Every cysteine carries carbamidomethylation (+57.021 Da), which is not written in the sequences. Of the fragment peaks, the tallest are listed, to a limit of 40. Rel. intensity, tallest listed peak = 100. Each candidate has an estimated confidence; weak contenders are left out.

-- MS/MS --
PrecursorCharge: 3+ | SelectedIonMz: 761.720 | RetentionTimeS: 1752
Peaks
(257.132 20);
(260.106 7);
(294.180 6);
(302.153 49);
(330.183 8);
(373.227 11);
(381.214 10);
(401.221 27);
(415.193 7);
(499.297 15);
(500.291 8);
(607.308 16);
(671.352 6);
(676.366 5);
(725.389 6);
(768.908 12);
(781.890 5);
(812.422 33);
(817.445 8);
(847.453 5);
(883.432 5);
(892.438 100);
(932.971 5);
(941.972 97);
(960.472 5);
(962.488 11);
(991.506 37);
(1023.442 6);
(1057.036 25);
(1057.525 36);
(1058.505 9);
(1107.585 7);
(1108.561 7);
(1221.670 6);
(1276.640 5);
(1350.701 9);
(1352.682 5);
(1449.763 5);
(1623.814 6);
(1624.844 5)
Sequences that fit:
1. AVMVVCSSVETFRPLPESFK, probability 99%
Molecular formula: C102H163N25O30S2
Intensity explained: 75%
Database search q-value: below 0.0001
Stretches of unproven order: A1-V2, T11-R13, P14-L15, P16-E17, F19-K20
Identified fragments: [(260.106, "int(VC)"), (294.180, "y(2)"), (302.153, "b(3)"), (330.183, "int(VMV)"), (373.227, "a(4)"), (381.214, "y(3)"), (401.221, "b(4)"), (500.291, "b(5)"), (607.308, "y(5)"), (725.389, "y(12) 2+"), (768.908, "y(13) 2+"), (812.422, "y(14) 2+"), (817.445, "y(7)"), (883.432, "y(15)-H2O 2+"), (892.438, "y(15) 2+"), (932.971, "y(16)-H2O 2+"), (941.972, "y(16) 2+"), (991.506, "y(17) 2+"), (1057.036, "y(18) 2+"), (1221.670, "y(10)"), (1350.701, "y(11)"), (1449.763, "y(12)")]

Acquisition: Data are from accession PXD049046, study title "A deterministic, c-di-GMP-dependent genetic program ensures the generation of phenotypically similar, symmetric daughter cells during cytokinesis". Species of origin: Myxococcus xanthus. Sample conditions: material: cells; treatment: biotin 100 µM and cephalexin 35 µg/ml; time: 4 h; medium: 1% CTT liquid medium; extract: streptavidin enrichment of biotinylated proteins, on-bead tryptic digest. Enzyme used for proteolysis: trypsin. Recorded with HCD fragmentation (instrument: Orbitrap Exploris 480).